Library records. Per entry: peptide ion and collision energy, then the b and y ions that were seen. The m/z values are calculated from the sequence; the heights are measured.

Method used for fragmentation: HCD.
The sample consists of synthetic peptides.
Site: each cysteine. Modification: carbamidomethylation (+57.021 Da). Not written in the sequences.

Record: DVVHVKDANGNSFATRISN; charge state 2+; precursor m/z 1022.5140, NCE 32
215.10 140 b2+
451.23 999 b4+
550.30 426 b5+
661.36 49 y6+
678.39 37 b6+
747.87 85 y14++
793.42 114 b7+
797.40 64 y15++
808.43 43 y7+
864.46 89 b8+
865.93 397 y16++
895.46 48 y8+
912.97 68 b17++
915.47 92 y17++
956.49 96 b18++
965.00 78 y18++
1066.53 157 y10+
1180.57 82 y11+
1251.61 290 y12+
1366.63 320 y13+
1494.73 467 y14+
1593.80 228 y15+
1730.86 40 y16+

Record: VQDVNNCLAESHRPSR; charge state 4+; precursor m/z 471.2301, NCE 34
175.12 71 y1+
228.13 114 b2+
313.83 10 y8+++
326.69 27 y5++
343.16 139 b3+
359.20 90 y3+
370.20 163 y6++
434.72 182 y7++
442.23 90 b4+
470.24 999 y8++
515.30 47 y4+
526.78 500 y9++
552.26 9 y14+++
556.27 48 b5+
606.80 159 y10++
663.82 75 y11++
670.32 27 b6+
720.84 86 y12++
762.35 12 b13++
830.35 17 b7+

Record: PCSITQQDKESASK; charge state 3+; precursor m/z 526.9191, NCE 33
147.11 307 y1+
234.14 246 y2+
258.09 414 b2+
325.18 61 y6++
345.12 156 b3+
392.21 132 y4+
458.21 175 b4+
521.26 529 y5+
559.25 117 b5+
561.28 373 y10++
617.82 164 y11++
637.79 62 b11++
649.35 151 y6+
661.33 696 y12++
687.31 143 b6+
741.35 999 y13++
764.38 282 y7+
892.44 192 y8+
930.40 74 b8+
1121.54 227 y10+

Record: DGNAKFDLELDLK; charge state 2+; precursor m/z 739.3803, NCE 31
147.11 515 y1+
173.06 67 b2+
260.20 999 y2+
287.10 653 b3+
358.14 309 b4+
375.22 302 y3+
486.23 72 b5+
488.31 256 y4+
495.73 45 b9++
560.82 145 y9++
596.33 116 y10++
609.79 23 b11++
617.35 113 y5+
633.30 220 b6+
653.36 100 y11++
666.33 21 b12++
681.87 411 y12++
748.33 170 b7+
845.46 279 y7+
861.41 226 b8+
990.45 212 b9+
992.53 764 y8+
1103.54 118 b10+
1120.62 279 y9+
1191.66 75 y10+
1218.56 459 b11+
1331.65 72 b12+

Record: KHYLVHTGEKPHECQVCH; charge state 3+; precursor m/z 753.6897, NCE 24
156.08 426 y1+
266.16 275 b2+
316.11 175 y2+
429.22 124 b3+
533.28 82 b9++
533.71 244 y8++
542.31 88 b4+
597.32 185 b10++
597.76 142 y9++
641.38 140 b5+
690.79 68 y11++
714.38 91 b12++
741.32 133 y12++
778.44 73 b6+
778.90 53 b13++
809.85 358 y13++
859.38 327 y14++
915.92 332 y15++
972.48 276 b16++
997.45 999 y16++
1052.50 340 b17++
1065.55 71 b9+
1065.98 269 y17++

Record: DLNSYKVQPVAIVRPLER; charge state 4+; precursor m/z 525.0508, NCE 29
175.12 168 y1+
229.12 262 b2+
257.16 67 y6+++
383.91 83 y10+++
477.30 215 y8++
502.32 93 y13+++
514.30 98 y4+
526.83 55 y9++
556.67 89 y14+++
575.36 813 y10++
585.68 266 y15+++
623.70 999 y16+++
639.39 188 y11++
664.86 43 b12++
688.92 319 y12++
752.97 144 y13++
820.42 43 b7+
834.50 333 y14++

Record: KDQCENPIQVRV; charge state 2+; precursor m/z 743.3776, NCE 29
244.13 185 b2+
274.19 288 y2+
356.23 46 y6++
372.19 130 b3+
373.26 260 y3+
501.31 377 y4+
532.22 47 b4+
614.40 72 y5+
621.82 63 y10++
661.26 173 b5+
684.84 245 b11++
711.45 999 y6+
775.30 257 b6+
825.49 537 y7+
954.54 295 y8+
985.44 142 b8+
1113.50 100 b9+
1114.57 425 y9+
1212.57 54 b10+
1242.63 186 y10+
1357.65 370 y11+

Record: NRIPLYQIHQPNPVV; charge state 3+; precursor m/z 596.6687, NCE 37
118.09 108 y1+
217.15 16 y2+
241.15 99 b4++
271.15 99 b2+
314.21 56 y3+
384.24 449 b3+
443.25 103 b7++
481.29 17 b4+
499.79 48 b8++
568.32 411 b9++
594.37 529 b5+
632.35 999 b10++
680.88 50 b11++
737.90 790 b12++
757.44 147 b6+
786.43 18 b13++
885.49 184 b7+
998.58 273 b8+
1135.64 180 b9+
1263.70 58 b10+